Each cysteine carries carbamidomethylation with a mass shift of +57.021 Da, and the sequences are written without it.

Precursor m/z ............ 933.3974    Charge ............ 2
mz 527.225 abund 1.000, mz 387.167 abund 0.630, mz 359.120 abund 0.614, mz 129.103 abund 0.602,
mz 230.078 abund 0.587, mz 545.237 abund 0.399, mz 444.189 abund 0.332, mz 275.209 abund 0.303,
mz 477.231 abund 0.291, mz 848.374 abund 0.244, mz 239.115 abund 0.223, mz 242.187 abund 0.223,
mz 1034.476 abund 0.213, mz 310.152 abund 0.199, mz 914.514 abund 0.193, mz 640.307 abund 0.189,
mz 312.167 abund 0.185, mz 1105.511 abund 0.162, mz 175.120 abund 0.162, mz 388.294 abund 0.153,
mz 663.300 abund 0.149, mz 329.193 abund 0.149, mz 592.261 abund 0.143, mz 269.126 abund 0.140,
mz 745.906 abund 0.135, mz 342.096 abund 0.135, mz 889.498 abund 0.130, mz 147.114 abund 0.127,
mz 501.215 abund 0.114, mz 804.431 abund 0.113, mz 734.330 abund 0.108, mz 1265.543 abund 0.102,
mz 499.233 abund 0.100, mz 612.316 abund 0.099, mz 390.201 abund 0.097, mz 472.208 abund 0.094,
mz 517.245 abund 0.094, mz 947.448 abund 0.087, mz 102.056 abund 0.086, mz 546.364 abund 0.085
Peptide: NDELECASVNAADSGADK, 99%
Calculated monoisotopic mass: 1864.7745 Da
Precursor error: +3.1 ppm
Explained intensity: 42%
Bonds covered: 14 of 17
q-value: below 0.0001
Protein match: ATP-dependent RNA helicase cyt-19, mitochondrial (cyt-19, Q1K8F7)
Position in protein: 479-496
Order not fixed by the main ion series: N1-D2, G15-D17
Fragment ions: {"102.056": "imm. E", "129.103": "y1-H2O", "147.114": "y1", "230.078": "b2", "342.096": "b3-NH3", "359.120": "b3", "390.201": "y4", "472.208": "b4", "477.231": "y5", "592.261": "y6", "663.300": "y7", "734.330": "y8", "848.374": "y9", "947.448": "y10", "1034.476": "y11", "1105.511": "y12", "1265.543": "y13"}

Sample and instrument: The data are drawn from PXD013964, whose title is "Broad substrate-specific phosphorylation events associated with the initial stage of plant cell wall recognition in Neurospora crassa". Species: Neurospora crassa. Conditions of this sample: strain: FGSC 2489; genotype: wild type; medium: Vogel's salts, pre-grown on 2% sucrose; treatment: cellobiose; dose: 0.5%; time: 2 minute. Proteolysis was carried out with trypsin. The instrument was Q Exactive.